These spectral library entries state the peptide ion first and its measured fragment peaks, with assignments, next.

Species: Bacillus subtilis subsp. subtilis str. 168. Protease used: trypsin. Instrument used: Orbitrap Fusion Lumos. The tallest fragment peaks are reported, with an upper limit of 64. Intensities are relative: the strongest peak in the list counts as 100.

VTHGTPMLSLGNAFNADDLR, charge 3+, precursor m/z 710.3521
120.081 5 [imm F]
129.102 5
141.450 5
173.714 6
175.119 5 [y1]
178.277 11
178.281 100
187.108 15
193.233 6
205.037 6
241.862 6
267.177 6
271.676 6
277.273 6
288.118 6
288.203 16 [y2]
294.285 7
296.135 6 [THG internal]
416.668 6
425.706 10 [y7²⁺]
453.729 9 [b9-H2O²⁺]
454.230 9 [b9-H2O²⁺ iso1]
462.735 11 [b9²⁺]
496.250 7 [b5]
510.272 6 [b10-H2O²⁺]
510.771 6 [b10-H2O²⁺ iso1]
516.986 7
518.258 11 [y4]
533.789 8
589.294 8 [y5]
598.980 7
603.299 10 [y11²⁺]
604.810 8 [b12²⁺]
631.320 6 [b13-H2O²⁺]
640.327 27 [b13²⁺]
703.305 10
703.338 45 [y6]
704.683 17 [precursor-NH3³⁺]
724.345 9 [b7]
778.406 7
791.303 7
810.405 11
820.891 7
834.947 10
837.429 16 [b8]
850.406 33 [y7]
866.950 16
906.448 18 [b9-H2O]
908.743 8
921.444 21 [y8]
924.460 19 [b9]
1035.487 20 [y9]
1037.540 6 [b10]
1075.477 8 [y10-NH3]
1092.506 29 [y10]
1094.566 11 [b11]
1228.101 7
1288.537 7
1312.518 7
1326.259 8
1355.267 7
1495.418 7
1531.495 7
1662.828 8
Confidence in the match: very high

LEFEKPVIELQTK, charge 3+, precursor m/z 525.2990
176.997 4
178.282 63
180.881 4
185.165 6
197.128 4
215.139 30 [a2]
228.955 8
240.134 6
243.134 33 [b2]
274.865 16
276.935 19
276.943 4
277.118 4
278.933 7
297.881 6
312.917 7
341.774 4
349.855 11
350.863 48
359.193 5 [y3-NH3]
366.779 4
373.879 15
388.915 8
406.925 16
426.835 6
428.834 4
429.942 4
442.777 6
445.837 34
448.770 6
464.799 5
468.853 31
484.802 4
489.303 7 [y4]
492.829 4
501.743 4
501.788 9
502.908 12
507.738 9
507.799 5
507.854 4
514.773 4
519.755 6
519.964 5
520.821 7
528.326 7 [y9²⁺]
543.780 8
543.817 19
543.837 6
543.855 4
543.875 12
561.754 29
561.774 11
579.765 39
592.848 7 [y10²⁺]
618.346 8 [y5]
666.382 100 [y11²⁺]
692.409 7
730.904 13 [y12²⁺]
731.404 15 [y12²⁺ iso1]
764.686 4
843.461 5 [b7]
927.551 27 [y8]
1576.385 4
Confidence in the match: very high

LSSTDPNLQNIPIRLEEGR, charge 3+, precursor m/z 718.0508
120.081 2
166.034 3
171.076 3
173.128 9 [a2]
178.278 29
178.283 15
189.229 2
189.609 2
200.175 5
201.123 9 [b2]
232.013 2
232.140 5 [y2]
270.145 3 [b3-H2O]
286.103 4
324.549 3
353.182 4
371.192 3 [b4-H2O]
373.135 3
402.999 3
441.761 6
485.278 5 [y8²⁺]
489.335 3
490.288 60
490.780 18
504.229 9 [b5]
510.229 3
515.174 3
521.518 3
531.728 4
538.818 3
550.309 7
550.644 10
588.269 7
607.331 3
639.675 4
645.341 3
645.675 8
651.343 6 [y17³⁺]
651.678 9 [y17³⁺ iso1]
662.870 12 [y11²⁺]
675.012 3
706.377 11
707.047 7
712.043 3 [precursor-H2O³⁺]
712.380 9 [precursor-NH3³⁺]
776.434 5 [y13²⁺]
794.652 3
816.447 3 [y14-NH3²⁺]
821.380 3
824.960 100 [y14²⁺]
882.472 16 [y15²⁺]
882.516 17
932.997 8 [y16²⁺]
933.407 7
933.497 11 [y16²⁺ iso1]
976.512 24 [y17²⁺]
979.567 18
1011.525 3
1020.029 17 [y18²⁺]
1062.447 19
1147.536 4
1175.532 42
1672.066 3
1973.064 3
Confidence in the match: very high

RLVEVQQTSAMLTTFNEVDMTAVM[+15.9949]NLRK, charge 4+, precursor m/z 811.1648
178.280 14
363.219 7 [b6²⁺]
369.261 4 [b3]
427.248 12 [b7²⁺]
468.767 6 [b8-H2O²⁺]
477.772 24 [b8²⁺]
498.303 18 [b4]
503.277 21
512.283 28 [b9-H2O²⁺]
521.288 5 [b9²⁺]
538.796 8
547.801 54 [b10-H2O²⁺]
556.807 18 [b10²⁺]
597.372 24 [b5]
613.321 4 [b11-H2O²⁺]
614.398 4
622.327 23 [b11²⁺]
629.310 4 [y16³⁺]
677.377 4 [y5]
678.869 19 [b12²⁺]
711.857 4 [y12²⁺]
720.387 9 [b13-H2O²⁺]
725.430 30 [b6]
729.392 16 [b13²⁺]
761.907 4
768.878 16 [y13²⁺]
770.911 8 [b14-H2O²⁺]
798.154 6
802.160 13
802.410 18
802.659 25
806.662 32 [precursor-H2O⁴⁺]
806.913 35 [precursor-NH3⁴⁺]
807.163 40 [precursor-NH3⁴⁺ iso1]
834.410 4
842.413 34 [y14²⁺]
847.482 5 [y7]
853.488 14 [b7]
884.935 3
892.937 42 [y15²⁺]
911.461 7 [y16-CH4SO²⁺]
925.448 6
934.953 8 [y16-NH3²⁺]
943.461 100 [y16²⁺]
954.537 9 [b8]
990.997 7 [y17-H2O²⁺]
1000.002 52 [y17²⁺]
1023.556 5 [b9-H2O]
1041.567 7 [b9]
1056.519 5 [y18-H2O²⁺]
1065.523 36 [y18²⁺]
1079.569 8 [y9]
1092.535 5 [y19-NH3²⁺]
1101.041 21 [y19²⁺]
1112.605 31 [b10]
1136.053 6 [y20-NH3²⁺]
1144.558 23 [y20²⁺]
1194.597 11 [y10]
1195.082 12 [y21²⁺]
1243.646 21 [b11]
1259.110 4 [y22²⁺]
1293.665 4 [y11]
1294.669 4 [y11 iso1]
1356.730 4 [b12]
Confidence in the match: very high